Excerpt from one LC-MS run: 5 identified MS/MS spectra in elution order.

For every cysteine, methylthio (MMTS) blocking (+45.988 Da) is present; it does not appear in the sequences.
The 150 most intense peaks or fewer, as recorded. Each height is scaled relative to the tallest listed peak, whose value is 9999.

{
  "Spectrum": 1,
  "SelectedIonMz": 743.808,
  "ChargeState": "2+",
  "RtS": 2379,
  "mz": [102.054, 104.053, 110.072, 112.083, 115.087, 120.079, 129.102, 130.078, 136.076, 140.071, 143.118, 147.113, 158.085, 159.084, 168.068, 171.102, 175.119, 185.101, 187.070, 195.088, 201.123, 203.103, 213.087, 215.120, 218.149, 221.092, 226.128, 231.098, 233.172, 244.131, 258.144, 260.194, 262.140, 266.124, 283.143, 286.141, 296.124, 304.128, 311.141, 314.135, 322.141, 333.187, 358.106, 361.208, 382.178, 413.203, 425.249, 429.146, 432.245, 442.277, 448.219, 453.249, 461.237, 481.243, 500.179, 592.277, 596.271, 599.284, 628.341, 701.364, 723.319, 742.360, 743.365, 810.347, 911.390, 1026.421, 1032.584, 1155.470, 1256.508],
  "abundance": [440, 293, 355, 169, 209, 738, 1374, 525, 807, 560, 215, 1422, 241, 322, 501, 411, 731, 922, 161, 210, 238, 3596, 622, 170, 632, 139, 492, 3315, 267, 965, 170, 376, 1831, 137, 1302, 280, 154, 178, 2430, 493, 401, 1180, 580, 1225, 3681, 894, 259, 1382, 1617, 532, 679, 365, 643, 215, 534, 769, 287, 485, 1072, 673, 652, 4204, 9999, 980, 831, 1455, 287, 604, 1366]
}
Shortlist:
  TETEDTSMMNEAK, 99%
Modifications: none | Taxon: Gallus gallus
Assigned peaks: 203.103 a2, 231.098 b2, 1026.421 y9, 147.113 y1, 129.102 y1-H2O, 1256.508 y11, 810.347 y7, 911.390 y8, 592.277 y5, 723.319 y6, 461.237 y4, 218.149 y2, 213.087 b2-H2O, 1155.470 y10, 314.135 b3-H2O, 102.054 imm. E, 104.053 imm. M, 201.123 y2-NH3

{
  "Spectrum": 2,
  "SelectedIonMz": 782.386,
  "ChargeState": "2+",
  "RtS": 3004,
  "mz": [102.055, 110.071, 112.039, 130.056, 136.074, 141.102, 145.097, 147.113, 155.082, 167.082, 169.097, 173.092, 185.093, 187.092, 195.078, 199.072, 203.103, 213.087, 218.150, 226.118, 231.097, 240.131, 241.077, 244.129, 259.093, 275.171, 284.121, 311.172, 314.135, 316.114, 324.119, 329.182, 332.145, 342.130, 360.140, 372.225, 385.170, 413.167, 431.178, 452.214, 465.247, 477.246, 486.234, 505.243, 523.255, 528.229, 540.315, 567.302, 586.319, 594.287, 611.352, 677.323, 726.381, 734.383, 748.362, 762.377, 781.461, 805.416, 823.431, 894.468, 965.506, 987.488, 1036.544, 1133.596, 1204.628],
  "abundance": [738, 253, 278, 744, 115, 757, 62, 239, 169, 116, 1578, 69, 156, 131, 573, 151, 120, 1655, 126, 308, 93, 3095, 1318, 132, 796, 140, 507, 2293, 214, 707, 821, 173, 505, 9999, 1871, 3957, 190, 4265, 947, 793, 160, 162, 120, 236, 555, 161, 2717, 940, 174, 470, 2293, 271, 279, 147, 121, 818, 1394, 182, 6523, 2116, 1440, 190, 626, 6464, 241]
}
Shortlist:
  (ac)-SETAPAAAPDAPAPGAK, 99%
Modifications: acetylation on the N-terminus
Assigned peaks: 342.130 b3-H2O, 823.431 y9, 1133.596 y13, 413.167 b4-H2O, 372.225 y4, 540.315 y6, 311.172 APAA internal, 611.352 y7, 894.468 y10, 360.140 b3, 213.087 PD internal, 169.097 AP internal, 965.506 y11, 431.178 b4, 567.302 y13++, 259.093 b2, 452.214 PDAPA internal, 141.102 AP-CO internal, 102.055 a1, 1036.544 y12, 523.255 PAAAPD internal, 332.145 a3, 226.118 APG internal, 726.381 y8, 1204.628 y14, 147.113 y1, 805.416 y9-H2O, 155.082 PG internal, 528.229 b5, 185.093 PD-CO internal, 275.171 y3, 218.150 y2, 231.097 a2, 173.092 TA internal, 145.097 TA-CO internal

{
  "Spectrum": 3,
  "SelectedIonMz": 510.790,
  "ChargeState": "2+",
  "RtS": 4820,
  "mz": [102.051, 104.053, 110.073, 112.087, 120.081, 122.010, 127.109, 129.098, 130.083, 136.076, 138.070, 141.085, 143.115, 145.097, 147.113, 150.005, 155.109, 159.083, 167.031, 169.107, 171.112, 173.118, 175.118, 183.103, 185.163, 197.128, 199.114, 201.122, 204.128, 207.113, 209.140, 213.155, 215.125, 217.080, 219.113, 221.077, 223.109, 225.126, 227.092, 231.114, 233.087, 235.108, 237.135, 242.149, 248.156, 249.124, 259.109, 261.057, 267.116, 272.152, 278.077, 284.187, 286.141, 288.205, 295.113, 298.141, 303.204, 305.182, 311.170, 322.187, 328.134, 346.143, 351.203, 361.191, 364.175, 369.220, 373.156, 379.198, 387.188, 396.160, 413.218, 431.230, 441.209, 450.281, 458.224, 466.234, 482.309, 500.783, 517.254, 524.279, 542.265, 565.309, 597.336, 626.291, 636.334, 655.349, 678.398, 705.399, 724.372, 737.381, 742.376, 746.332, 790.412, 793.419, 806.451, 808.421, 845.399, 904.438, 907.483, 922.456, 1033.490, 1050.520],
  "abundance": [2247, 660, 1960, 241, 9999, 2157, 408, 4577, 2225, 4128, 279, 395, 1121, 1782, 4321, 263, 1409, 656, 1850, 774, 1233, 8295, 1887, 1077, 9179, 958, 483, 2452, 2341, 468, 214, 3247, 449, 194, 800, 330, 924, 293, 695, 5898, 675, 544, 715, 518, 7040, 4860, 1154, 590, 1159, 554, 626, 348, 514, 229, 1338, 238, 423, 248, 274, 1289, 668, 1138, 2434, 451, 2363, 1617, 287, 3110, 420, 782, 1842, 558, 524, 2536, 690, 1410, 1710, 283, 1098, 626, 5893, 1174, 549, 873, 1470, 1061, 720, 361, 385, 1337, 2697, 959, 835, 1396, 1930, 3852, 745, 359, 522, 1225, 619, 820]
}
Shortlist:
  LVATGLDFGK, 99%
Modifications: none | Taxon: Gallus gallus
Assigned peaks: 120.081 imm. F, 185.163 a2, 147.113 y1, 808.421 y8, 351.203 y3, 636.334 y6, 466.234 y4, 737.381 y7, 790.412 y8-H2O, 907.483 y9, 286.141 GLD internal, 387.188 TGLD internal
Looks chimeric with: CQSLQEDLDFRK, charge 3, m/z 509.90; its peaks: 450.281 y3, 565.309 y4, 678.398 y5, 793.419 y6, 1050.520 y8

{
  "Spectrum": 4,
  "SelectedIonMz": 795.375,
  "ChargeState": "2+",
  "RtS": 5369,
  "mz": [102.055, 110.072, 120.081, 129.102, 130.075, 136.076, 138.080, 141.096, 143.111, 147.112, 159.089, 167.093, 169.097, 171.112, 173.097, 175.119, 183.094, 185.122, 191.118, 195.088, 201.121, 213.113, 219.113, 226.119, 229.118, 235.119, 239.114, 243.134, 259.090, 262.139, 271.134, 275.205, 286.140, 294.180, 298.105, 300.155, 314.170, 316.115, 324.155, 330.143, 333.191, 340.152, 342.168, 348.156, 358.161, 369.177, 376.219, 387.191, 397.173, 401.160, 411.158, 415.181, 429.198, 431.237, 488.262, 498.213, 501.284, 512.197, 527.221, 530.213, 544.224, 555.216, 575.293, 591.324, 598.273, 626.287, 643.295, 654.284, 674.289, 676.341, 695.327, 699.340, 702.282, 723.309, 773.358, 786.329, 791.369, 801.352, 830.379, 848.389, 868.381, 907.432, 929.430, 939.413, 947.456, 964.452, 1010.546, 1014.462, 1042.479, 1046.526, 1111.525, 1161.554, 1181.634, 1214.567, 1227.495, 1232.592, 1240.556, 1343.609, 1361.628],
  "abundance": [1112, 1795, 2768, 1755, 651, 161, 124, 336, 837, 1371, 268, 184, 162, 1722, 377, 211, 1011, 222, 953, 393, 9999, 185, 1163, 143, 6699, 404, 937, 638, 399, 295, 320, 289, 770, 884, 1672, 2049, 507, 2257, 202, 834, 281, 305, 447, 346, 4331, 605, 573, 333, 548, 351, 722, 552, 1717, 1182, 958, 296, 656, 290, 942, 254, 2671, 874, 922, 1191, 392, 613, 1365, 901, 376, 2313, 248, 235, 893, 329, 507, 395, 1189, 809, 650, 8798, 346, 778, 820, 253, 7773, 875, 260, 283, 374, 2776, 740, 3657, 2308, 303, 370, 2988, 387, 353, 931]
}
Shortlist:
  DLEADVVGDTSGHFK, 99%
Modifications: none
Assigned peaks: 201.121 a2, 848.389 y8, 947.456 y9, 229.118 b2, 358.161 b3, 1161.554 y11, 1232.592 y12, 1046.526 y10, 120.081 imm. F, 544.224 b5, 676.341 y6, 316.115 EAD internal, 110.072 imm. H, 129.102 y1-H2O, 429.198 b4, 298.105 EAD-H2O internal, 147.112 y1, 643.295 b6, 791.369 y7, 431.237 y3, 102.055 imm. E, 488.262 y4, 1361.628 y13, 575.293 y5, 294.180 y2, 286.140 ADV internal, 830.379 y8-H2O, 243.134 LE internal, 415.181 EADV internal, 314.170 LEA internal, 773.358 y7-H2O, 195.088 GH internal, 340.152 b3-H2O, 167.093 GH-CO internal

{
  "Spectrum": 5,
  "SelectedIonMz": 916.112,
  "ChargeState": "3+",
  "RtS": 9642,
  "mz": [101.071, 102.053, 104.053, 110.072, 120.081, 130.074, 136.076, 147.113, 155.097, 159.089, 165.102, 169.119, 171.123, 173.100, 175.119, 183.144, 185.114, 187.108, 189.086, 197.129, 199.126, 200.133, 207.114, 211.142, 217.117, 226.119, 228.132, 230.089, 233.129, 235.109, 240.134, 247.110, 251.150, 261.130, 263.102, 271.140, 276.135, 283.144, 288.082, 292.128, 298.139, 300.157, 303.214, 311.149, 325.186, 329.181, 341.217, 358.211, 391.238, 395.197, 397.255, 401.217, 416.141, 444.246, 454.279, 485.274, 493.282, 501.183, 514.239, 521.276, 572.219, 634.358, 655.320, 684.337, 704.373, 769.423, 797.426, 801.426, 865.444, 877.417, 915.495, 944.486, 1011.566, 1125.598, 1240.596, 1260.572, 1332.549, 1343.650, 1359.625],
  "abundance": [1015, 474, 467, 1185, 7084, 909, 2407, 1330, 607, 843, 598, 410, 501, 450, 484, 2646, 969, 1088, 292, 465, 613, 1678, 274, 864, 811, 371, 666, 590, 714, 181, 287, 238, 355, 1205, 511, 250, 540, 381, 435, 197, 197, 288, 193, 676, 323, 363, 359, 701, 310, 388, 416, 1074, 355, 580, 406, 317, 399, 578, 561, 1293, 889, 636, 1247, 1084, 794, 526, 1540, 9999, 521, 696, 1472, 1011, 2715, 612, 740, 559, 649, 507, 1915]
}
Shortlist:
  YPIFYLFQDGDFDNPLPYSGHIK, 99%
Modifications: none | Taxon: Gallus gallus
Assigned peaks: 801.426 y7, 120.081 imm. F, 1011.566 y9, 136.076 imm. Y, 1359.625 b11, 797.426 b6, 147.113 y1, 521.276 b4, 655.320 PYSGHI internal, 110.072 imm. H, 684.337 b5, 401.217 y7++, 101.071 imm. Q, 944.486 b7, 211.142 PI internal, 704.373 y6, 233.129 a2, 358.211 PIF internal, 634.358 PIFYL internal, 1125.598 y10, 276.135 FQ internal, 263.102 DF internal, 288.082 DGD internal, 397.255 y3, 454.279 y4, 493.282 a4, 416.141 QDGD internal, 251.150 HI internal, 325.186 NPL internal, 235.109 DF-CO internal

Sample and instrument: Sample from Gallus gallus. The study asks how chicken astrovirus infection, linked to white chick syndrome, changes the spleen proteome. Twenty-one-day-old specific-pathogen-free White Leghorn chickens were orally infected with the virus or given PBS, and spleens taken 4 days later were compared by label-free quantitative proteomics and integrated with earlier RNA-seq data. Proteins were cut into peptides with trypsin. The mass spectrometer used for acquisition was Q Exactive.